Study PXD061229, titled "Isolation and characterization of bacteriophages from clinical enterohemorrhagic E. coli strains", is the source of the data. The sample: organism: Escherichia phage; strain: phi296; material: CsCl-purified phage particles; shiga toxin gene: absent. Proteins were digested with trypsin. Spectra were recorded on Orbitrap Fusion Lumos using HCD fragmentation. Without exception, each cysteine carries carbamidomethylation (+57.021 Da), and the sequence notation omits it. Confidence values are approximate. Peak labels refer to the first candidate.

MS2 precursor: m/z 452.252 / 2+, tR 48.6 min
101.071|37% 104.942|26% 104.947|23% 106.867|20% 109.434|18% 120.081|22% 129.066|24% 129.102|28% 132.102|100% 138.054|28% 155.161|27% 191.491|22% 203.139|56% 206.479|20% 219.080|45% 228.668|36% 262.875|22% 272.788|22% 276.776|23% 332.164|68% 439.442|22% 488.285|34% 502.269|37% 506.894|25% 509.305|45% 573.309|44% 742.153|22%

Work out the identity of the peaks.
132.102 y1, 203.139 y2, 219.080 b2, 332.164 b3, 502.269 b5, 573.309 b6, 509.305 b6-CH4SO, 101.071 imm. Q

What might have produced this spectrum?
{"AM[Oxidation]LLGAQAL": "firm"}

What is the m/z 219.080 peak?
The m/z 219.080 peak is b2, meaning the first 2 residues (AM), charge 1+.

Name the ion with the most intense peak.
m/z 132.102 is due to y1, that is, the last residue (L), charge 1+.

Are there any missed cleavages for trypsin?
No missed cleavages.